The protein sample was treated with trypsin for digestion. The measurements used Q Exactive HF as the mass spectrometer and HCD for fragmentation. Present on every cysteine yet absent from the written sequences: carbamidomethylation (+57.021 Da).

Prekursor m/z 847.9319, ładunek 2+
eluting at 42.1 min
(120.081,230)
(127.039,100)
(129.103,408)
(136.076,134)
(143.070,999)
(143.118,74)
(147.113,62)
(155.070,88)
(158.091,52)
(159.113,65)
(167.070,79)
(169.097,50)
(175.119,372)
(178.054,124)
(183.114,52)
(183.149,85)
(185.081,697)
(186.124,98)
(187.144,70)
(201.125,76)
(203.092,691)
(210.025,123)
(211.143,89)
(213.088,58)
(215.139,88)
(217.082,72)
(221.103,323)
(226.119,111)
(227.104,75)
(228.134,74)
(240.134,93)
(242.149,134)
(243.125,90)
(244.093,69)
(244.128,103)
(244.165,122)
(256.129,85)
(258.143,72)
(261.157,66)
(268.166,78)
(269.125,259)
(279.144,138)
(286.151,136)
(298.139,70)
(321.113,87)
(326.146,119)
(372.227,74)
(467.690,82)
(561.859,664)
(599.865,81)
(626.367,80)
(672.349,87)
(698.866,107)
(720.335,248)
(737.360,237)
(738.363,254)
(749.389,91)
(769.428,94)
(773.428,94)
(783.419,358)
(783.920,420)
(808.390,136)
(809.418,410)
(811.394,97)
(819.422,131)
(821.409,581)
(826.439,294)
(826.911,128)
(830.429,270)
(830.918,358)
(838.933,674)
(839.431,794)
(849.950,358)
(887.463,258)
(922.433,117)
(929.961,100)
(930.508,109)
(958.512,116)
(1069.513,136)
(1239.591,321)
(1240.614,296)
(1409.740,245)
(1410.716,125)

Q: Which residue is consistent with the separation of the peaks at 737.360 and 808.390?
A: The two peaks differ by 71.030; this matches alanine (A), residue mass 71.037.

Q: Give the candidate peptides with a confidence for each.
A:
#1 ERGIAVFNAPYSNTR | secure

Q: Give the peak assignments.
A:
839.43 → p-NH3++
838.93 → p-H2O++
783.92 → y14++ iso1
175.12 → y1
783.42 → y14++
1239.59 → y11
269.13 → b2-NH3
887.46 → b8
720.34 → y6-NH3
1409.74 → y13
737.36 → y6
120.08 → immonium F
808.39 → y7
1069.51 → y9
286.15 → b2
136.08 → immonium Y
242.15 → internal GIA
326.15 → b3-NH3
922.43 → y8
958.51 → b9
773.43 → b7
626.37 → b6
158.09 → y1-NH3

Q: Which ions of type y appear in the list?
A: y1, y6, y7, y8, y9, y11, y13 and y14.